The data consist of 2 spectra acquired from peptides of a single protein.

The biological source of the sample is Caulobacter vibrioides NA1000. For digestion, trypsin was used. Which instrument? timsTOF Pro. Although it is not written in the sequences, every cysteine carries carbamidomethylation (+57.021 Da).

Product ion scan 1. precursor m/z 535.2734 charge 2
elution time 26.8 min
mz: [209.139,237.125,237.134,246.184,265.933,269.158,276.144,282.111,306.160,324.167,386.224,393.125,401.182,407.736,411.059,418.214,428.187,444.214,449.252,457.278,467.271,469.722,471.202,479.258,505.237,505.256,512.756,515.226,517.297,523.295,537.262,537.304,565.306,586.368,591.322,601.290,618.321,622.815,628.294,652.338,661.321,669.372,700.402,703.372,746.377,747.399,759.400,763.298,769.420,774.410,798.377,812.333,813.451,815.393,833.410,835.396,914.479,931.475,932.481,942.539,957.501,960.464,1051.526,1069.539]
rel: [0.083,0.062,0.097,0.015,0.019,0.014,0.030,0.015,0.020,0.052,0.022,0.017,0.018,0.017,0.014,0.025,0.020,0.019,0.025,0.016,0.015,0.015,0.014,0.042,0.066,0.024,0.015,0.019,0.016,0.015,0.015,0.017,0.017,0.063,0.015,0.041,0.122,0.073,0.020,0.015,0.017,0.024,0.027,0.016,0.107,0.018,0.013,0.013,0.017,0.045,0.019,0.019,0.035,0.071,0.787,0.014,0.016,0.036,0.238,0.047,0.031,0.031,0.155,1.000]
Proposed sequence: HVSQISNER, secure
Annotation: [(1069.54, "parent"), (833.41, "y7"), (932.48, "y8"), (618.32, "y5"), (746.38, "y6"), (237.13, "b2"), (209.14, "a2"), (815.39, "y7-H2O"), (505.24, "y4"), (324.17, "b3"), (601.29, "y5-NH3"), (306.16, "b3-H2O"), (401.18, "y3-NH3"), (565.31, "b5"), (652.34, "b6")]

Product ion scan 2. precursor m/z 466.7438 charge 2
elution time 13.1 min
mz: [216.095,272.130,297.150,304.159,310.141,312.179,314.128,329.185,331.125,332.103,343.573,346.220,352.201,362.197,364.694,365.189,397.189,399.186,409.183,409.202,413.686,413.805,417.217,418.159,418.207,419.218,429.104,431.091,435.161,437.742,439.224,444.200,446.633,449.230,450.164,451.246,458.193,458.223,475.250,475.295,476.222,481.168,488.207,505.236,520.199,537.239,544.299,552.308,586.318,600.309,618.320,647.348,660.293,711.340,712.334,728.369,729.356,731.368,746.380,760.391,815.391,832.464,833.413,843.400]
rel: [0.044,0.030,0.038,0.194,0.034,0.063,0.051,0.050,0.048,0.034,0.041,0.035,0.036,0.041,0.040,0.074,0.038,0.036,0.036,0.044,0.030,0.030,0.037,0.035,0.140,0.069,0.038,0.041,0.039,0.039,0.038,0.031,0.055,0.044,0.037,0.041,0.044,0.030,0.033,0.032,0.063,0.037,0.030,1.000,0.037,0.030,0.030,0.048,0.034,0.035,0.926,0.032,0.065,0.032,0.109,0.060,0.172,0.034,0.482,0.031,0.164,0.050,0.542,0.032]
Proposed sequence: VSQISNER, secure
Annotation: [(505.24, "y4"), (618.32, "y5"), (833.41, "y7"), (746.38, "y6"), (304.16, "y2"), (729.36, "y6-NH3"), (815.39, "y7-H2O"), (418.21, "y3"), (728.37, "y6-H2O"), (329.19, "SQI internal"), (331.13, "SNE internal"), (364.69, "y6-H2O^2"), (297.15, "b3-H2O"), (417.22, "y7^2"), (600.31, "y5-H2O"), (458.22, "parent-NH3^2"), (488.21, "y4-NH3")]

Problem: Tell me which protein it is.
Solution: Polyribonucleotide nucleotidyltransferase (pnp, B8GWZ0).

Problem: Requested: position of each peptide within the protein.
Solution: HVSQISNER (652-660), VSQISNER (653-660).

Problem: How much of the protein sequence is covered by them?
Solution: 9/712 residues (1%).